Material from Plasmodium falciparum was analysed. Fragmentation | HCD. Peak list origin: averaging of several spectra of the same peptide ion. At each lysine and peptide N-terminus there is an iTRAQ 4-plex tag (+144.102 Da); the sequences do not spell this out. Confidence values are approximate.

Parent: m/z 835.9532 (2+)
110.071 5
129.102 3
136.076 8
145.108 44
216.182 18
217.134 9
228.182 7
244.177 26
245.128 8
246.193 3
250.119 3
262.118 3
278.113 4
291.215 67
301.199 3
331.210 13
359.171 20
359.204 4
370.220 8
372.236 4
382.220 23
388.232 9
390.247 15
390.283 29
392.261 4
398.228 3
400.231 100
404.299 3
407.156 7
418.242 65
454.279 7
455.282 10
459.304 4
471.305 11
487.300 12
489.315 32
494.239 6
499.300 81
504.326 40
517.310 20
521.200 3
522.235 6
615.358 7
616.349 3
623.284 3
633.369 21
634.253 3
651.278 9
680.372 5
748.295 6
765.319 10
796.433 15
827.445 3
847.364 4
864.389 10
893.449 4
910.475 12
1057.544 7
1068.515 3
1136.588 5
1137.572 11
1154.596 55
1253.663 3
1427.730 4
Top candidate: VSSVPFNYENVK
Reliability: secure, 99%
Modifications: only the fixed ones; Molecular formula: C71[13C]6H119N17[15N]2O22; Calculated monoisotopic mass: 1669.8919 Da; Matched intensity: 84%; Residues whose order the peaks leave open: none
Assigned peaks: y1 (291.215); y2 (390.283); y3 (504.326); y4 (633.369); y5 (796.433); y6 (910.475); y7 (1057.544); y8 (1154.596); y9 (1253.663); y11 (1427.730); b1 (244.177); b2 (331.210); b3 (418.242); b4 (517.310); y3-NH3 (487.300); y4-H2O (615.358); y4-NH3 (616.349); y6-NH3 (893.449); y8-H2O (1136.588); y8-NH3 (1137.572); b3-H2O (400.231); b4-H2O (499.300); a1 (216.182); a3 (390.247); a4 (489.315); precursor-NH3²⁺ (827.445); internal PF-CO (217.134); internal PF (245.128); internal NY-CO (250.119); internal FN (262.118); internal NY (278.113); internal PFN (359.171); internal NYE (407.156); internal NYEN (521.200); internal PFNY (522.235); internal PFNYE (651.278); internal PFNYEN (765.319); imm. Y (136.076); whole tag (145.108)